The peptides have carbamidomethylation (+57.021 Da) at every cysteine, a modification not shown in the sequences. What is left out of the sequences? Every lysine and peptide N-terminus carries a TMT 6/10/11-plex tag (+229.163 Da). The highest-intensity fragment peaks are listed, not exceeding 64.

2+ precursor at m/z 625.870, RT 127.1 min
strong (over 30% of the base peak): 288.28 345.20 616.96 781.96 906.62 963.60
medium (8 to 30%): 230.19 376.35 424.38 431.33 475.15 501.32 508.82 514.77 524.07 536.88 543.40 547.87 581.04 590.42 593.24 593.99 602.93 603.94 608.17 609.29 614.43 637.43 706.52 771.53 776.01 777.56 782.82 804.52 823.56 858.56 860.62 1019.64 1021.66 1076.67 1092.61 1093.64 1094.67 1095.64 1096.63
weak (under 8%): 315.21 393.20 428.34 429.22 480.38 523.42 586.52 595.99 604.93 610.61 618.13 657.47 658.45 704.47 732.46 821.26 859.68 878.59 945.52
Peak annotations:
* 345.20 = y(3)
* 658.45 = y(6)
* 771.53 = y(7)
* 858.56 = y(8)
* 393.20 = b(1)
* 480.38 = b(2)
* 706.52 = b(4)
* 777.56 = b(5)
* 906.62 = b(6)
* 1019.64 = b(7)
* 1076.67 = b(8)
* 878.59 = a(6)
* 616.96 = precursor-H2O 2+
* 859.68 = y(8) 13C
Plausible peptides: {"YSLLAEIGR": "99%"}
Formula: C54[13C]4H96N13[15N]O16
Theoretical neutral mass: 1249.7233 Da
From protein: Serine/threonine-protein kinase 35 (STK35, Q8TDR2)
Precursor neutral mass: 1249.725 Da
Stretches of unproven order: none

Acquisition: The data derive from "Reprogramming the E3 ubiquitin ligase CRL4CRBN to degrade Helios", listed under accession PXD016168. Origin (species): Homo sapiens. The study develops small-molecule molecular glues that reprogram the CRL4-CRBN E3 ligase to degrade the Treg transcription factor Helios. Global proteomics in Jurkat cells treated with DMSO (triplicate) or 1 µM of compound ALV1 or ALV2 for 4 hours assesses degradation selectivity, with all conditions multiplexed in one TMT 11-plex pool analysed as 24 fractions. The sample: run type: fraction series; strain: Jurkat; material: cells; health: T-cell acute lymphoblastic leukemia cell line; time: 4 hours; tmt channels: vehicle (DMSO) x3, ALV1 1 µM, ALV2 1 µM; fraction: 8. The proteins had been digested by trypsin. Fragmentation: CID; instrument: Orbitrap Fusion Lumos. MS2 resolution: low (0.5 m/z tolerance).